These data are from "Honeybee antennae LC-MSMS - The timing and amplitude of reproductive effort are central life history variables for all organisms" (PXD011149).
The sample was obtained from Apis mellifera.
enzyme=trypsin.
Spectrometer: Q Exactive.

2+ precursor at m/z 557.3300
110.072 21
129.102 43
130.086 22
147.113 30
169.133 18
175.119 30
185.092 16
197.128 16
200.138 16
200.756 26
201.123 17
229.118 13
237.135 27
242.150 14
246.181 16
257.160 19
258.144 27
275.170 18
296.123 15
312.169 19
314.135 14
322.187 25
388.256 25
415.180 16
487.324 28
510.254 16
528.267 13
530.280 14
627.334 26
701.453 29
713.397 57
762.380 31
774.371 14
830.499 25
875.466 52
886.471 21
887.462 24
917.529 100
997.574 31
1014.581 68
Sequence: VPSETIVIQK (very high, 99%)
Modifications: none
Monoisotopic mass: 1112.6441 Da
Cleavages seen: 8 of 9
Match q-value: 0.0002
Source protein: Uncharacterized protein LOC408695 (LOC408695, A0A7M7R306)
Residues: 216-225
Protein's organism: Apis mellifera
Assigned peaks: 129.102 is y1-H2O | 130.086 is y1-NH3 | 147.113 is y1 | 169.133 is a2 | 185.092 is int(PS) | 197.128 is b2 | 242.150 is int(IQ) | 257.160 is y2-H2O | 258.144 is y2-NH3 | 275.170 is y2 | 296.123 is int(PSE-H2O) | 314.135 is int(PSE) | 388.256 is y3 | 415.180 is int(PSET) | 487.324 is y4 | 528.267 is int(PSETI) | 627.334 is b6 | 701.453 is y6 | 830.499 is y7 | 917.529 is y8 | 1014.581 is y9